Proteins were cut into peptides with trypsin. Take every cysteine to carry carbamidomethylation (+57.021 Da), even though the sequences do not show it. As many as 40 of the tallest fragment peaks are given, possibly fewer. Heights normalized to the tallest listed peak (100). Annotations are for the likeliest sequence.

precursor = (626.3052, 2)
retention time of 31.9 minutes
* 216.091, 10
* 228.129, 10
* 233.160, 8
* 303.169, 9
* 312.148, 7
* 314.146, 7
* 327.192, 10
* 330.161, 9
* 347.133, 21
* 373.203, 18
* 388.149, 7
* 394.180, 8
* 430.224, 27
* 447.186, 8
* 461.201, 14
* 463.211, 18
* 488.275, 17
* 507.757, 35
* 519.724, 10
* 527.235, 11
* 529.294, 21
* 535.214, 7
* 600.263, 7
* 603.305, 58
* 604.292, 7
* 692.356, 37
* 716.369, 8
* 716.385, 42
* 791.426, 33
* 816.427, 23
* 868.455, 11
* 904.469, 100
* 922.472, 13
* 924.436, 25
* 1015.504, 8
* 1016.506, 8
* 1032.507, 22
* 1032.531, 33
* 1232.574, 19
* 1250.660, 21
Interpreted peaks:
* 373.203 = y3 +PEK
* 430.224 = y4 +G
* 529.294 = y5 +V
* 692.356 = y6 +Y
* 791.426 = y7 +V
* 922.472 = y8 +M
* 330.161 = b3 +ISE
* 461.201 = b4 +M
* 904.469 = y8-H2O
* 312.148 = b3-H2O
* 447.186 = int(SEMV)
Matches: {"ISEMVYVGPEK": "90%"}
PTMs: none
Formula: C56H90N12O18S
Theoretical neutral mass: 1250.6217 Da
Precursor mass error: -20.6 ppm
Measured neutral mass: 1250.596 Da
Residues the ladder does not order: I1-E3, P9-K11